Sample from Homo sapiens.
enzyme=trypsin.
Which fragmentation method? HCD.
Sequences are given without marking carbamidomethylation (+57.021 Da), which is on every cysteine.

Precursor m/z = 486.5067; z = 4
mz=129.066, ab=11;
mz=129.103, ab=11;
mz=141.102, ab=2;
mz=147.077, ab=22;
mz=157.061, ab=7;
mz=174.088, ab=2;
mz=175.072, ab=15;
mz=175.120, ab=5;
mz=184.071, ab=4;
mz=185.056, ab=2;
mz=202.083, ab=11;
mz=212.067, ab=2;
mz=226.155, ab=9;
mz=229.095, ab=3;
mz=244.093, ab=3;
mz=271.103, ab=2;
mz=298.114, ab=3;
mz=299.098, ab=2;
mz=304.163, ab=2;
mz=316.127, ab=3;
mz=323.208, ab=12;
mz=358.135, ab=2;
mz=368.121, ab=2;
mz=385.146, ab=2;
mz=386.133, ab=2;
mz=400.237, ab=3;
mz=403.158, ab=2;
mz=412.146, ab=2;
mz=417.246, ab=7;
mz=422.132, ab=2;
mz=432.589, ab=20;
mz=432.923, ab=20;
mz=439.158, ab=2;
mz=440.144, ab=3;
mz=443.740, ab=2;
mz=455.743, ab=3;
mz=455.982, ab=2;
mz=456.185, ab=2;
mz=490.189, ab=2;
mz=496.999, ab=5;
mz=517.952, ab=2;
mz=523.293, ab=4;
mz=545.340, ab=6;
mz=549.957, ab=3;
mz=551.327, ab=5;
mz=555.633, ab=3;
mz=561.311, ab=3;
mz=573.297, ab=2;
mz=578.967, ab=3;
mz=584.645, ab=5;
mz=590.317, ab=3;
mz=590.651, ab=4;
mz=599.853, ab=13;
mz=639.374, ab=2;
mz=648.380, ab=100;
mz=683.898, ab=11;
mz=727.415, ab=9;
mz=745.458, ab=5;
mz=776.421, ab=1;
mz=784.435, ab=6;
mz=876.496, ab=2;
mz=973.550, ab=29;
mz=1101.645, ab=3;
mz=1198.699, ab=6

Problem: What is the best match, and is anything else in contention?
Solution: SSSNNSAPPKPMSLKIER
Assignment confidence: almost certain, 99%

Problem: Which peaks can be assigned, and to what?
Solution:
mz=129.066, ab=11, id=?;
mz=129.103, ab=11, id=?;
mz=141.102, ab=2, id=?;
mz=147.077, ab=22, id=a2;
mz=157.061, ab=7, id=b2-H2O;
mz=174.088, ab=2, id=int SN-CO;
mz=175.072, ab=15, id=b2;
mz=175.120, ab=5, id=y1;
mz=184.071, ab=4, id=int SN-H2O;
mz=185.056, ab=2, id=?;
mz=202.083, ab=11, id=int SN;
mz=212.067, ab=2, id=?;
mz=226.155, ab=9, id=int PK;
mz=229.095, ab=3, id=int NN;
mz=244.093, ab=3, id=b3-H2O;
mz=271.103, ab=2, id=?;
mz=298.114, ab=3, id=int SNN-H2O;
mz=299.098, ab=2, id=?;
mz=304.163, ab=2, id=y2;
mz=316.127, ab=3, id=int SNN;
mz=323.208, ab=12, id=int PPK;
mz=358.135, ab=2, id=b4-H2O;
mz=368.121, ab=2, id=?;
mz=385.146, ab=2, id=?;
mz=386.133, ab=2, id=?;
mz=400.237, ab=3, id=y10³⁺;
mz=403.158, ab=2, id=int SSNN;
mz=412.146, ab=2, id=?;
mz=417.246, ab=7, id=y3;
mz=422.132, ab=2, id=?;
mz=432.589, ab=20, id=y11³⁺;
mz=432.923, ab=20, id=y11³⁺ M+1;
mz=439.158, ab=2, id=?;
mz=440.144, ab=3, id=?;
mz=443.740, ab=2, id=?;
mz=455.743, ab=3, id=?;
mz=455.982, ab=2, id=?;
mz=456.185, ab=2, id=?;
mz=490.189, ab=2, id=b5;
mz=496.999, ab=5, id=?;
mz=517.952, ab=2, id=?;
mz=523.293, ab=4, id=y14³⁺;
mz=545.340, ab=6, id=y4;
mz=549.957, ab=3, id=?;
mz=551.327, ab=5, id=y9²⁺;
mz=555.633, ab=3, id=?;
mz=561.311, ab=3, id=y15³⁺;
mz=573.297, ab=2, id=?;
mz=578.967, ab=3, id=?;
mz=584.645, ab=5, id=?;
mz=590.317, ab=3, id=y16³⁺;
mz=590.651, ab=4, id=y16³⁺ M+1;
mz=599.853, ab=13, id=y10²⁺;
mz=639.374, ab=2, id=y11-H2O²⁺;
mz=648.380, ab=100, id=y11²⁺;
mz=683.898, ab=11, id=y12²⁺;
mz=727.415, ab=9, id=y13²⁺;
mz=745.458, ab=5, id=y6;
mz=776.421, ab=1, id=?;
mz=784.435, ab=6, id=y14²⁺;
mz=876.496, ab=2, id=y7;
mz=973.550, ab=29, id=y8;
mz=1101.645, ab=3, id=y9;
mz=1198.699, ab=6, id=y10

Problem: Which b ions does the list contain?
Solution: b2 and b5.

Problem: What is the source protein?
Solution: T-complex protein 10A homolog 1 (TCP10L, Q8TDR4), residues 157 to 174.

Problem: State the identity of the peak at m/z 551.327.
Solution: mz=551.327; ion=y9²⁺; description=the last 9 residues (KPMSLKIER), charge 2+

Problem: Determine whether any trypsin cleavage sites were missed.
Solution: 1, namely after K15.